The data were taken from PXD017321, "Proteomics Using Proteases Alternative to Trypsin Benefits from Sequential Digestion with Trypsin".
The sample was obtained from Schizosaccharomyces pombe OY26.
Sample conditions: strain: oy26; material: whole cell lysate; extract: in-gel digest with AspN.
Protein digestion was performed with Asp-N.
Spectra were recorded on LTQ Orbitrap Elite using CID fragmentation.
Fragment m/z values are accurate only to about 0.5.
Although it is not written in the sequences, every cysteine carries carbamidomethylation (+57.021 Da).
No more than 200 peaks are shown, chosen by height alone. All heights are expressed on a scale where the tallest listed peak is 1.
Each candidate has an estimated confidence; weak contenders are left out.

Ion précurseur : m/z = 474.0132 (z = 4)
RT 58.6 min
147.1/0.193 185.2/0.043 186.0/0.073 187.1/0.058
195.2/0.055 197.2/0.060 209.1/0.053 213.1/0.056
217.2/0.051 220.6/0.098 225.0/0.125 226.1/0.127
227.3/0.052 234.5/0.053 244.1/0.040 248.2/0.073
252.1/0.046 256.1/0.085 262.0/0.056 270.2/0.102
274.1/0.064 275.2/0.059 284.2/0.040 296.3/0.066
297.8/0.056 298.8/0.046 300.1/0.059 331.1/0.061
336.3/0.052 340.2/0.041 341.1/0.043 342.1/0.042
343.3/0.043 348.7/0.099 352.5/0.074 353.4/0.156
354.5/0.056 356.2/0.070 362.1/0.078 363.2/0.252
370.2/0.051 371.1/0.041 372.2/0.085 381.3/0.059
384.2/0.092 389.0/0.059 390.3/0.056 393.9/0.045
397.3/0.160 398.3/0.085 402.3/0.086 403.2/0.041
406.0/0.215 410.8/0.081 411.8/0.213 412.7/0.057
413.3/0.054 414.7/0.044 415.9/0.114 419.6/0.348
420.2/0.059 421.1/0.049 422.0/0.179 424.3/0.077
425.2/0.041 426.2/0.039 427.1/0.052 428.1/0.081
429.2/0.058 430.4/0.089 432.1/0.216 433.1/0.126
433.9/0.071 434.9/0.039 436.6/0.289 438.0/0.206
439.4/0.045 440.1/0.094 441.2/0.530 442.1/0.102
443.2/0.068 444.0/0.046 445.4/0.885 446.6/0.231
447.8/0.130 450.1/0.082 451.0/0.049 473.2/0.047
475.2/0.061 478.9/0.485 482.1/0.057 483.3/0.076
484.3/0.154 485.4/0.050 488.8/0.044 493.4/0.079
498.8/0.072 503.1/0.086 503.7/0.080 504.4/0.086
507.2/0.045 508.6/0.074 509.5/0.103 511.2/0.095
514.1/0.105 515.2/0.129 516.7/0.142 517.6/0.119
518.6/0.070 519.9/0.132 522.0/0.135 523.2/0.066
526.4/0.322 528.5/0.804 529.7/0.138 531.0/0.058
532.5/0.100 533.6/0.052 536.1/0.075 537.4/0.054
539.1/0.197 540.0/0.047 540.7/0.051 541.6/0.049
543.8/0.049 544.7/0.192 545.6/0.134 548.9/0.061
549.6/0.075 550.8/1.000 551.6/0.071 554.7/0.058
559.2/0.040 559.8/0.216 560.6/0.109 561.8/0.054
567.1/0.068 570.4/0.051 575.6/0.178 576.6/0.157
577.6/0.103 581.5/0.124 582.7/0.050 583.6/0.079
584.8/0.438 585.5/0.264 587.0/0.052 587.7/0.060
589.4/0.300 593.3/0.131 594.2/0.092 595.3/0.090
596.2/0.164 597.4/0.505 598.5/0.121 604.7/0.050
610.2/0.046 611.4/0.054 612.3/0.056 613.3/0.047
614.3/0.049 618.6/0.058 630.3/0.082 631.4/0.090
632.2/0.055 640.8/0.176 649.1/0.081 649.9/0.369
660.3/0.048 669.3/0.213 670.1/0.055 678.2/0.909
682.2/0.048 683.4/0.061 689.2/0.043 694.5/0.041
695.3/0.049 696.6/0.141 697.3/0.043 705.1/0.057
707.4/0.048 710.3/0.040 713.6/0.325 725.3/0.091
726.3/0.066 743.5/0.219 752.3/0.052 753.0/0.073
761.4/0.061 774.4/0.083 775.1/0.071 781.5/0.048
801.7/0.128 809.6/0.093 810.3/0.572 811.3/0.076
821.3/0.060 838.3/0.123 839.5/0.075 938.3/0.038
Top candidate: DKSHAGELVNVLRQAKQ, confident
Molecular formula: C80H137N27O26
Theoretical neutral mass: 1892.0228 Da
Precursor mass error: +0.5 ppm
Backbone bonds with an ion: 14 of 16
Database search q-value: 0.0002
Protein match: ATP-dependent RNA helicase dbp3 (dbp3, Q10202)
Location: 524-540
Protein's organism: Schizosaccharomyces pombe
Precursor neutral mass: 1892.024 Da
Residues the ladder does not order: D1-K2, R13-Q14
Peak assignments:
| m/z | ion |
|---|---|
| 147.1 | y1 |
| 244.1 | b2 |
| 270.2 | b5^2 |
| 331.1 | b3 |
| 419.6 | b8^2 |
| 478.9 | y8^2 |
| 526.4 | b10^2 |
| 528.5 | y9^2 |
| 550.8 | y15^3 |
| 584.8 | y10^2 |
| 596.2 | b6 |
| 630.3 | y5 |
| 678.2 | y12^2 |
| 713.6 | y13^2 |
| 725.3 | b7 |
| 743.5 | y6 |
| 774.4 | b14^2 |
| 810.3 | b15^2 |
| 838.3 | b8 |